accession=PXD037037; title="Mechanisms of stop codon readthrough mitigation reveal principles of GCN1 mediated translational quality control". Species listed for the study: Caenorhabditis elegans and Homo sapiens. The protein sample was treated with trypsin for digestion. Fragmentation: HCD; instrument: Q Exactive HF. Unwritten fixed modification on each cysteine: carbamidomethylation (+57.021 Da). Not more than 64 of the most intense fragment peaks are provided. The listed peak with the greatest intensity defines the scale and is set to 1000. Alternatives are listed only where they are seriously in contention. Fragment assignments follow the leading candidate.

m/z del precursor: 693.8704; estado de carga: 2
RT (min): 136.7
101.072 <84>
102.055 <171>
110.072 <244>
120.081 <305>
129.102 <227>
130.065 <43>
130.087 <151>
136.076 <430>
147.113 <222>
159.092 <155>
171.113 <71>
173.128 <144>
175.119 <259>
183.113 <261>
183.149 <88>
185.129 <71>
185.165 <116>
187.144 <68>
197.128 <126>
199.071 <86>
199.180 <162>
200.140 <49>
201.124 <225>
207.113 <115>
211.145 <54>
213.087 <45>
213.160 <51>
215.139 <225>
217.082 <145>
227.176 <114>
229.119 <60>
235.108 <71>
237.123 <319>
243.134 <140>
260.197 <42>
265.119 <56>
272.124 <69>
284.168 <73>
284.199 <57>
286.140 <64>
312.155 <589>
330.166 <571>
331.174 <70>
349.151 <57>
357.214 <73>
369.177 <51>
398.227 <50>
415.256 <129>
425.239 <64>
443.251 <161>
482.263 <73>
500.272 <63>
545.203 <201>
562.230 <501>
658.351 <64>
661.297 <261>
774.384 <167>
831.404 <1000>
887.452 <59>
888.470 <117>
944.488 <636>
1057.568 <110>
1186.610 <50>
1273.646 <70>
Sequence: no confident match
Neutral mass: 1385.726 Da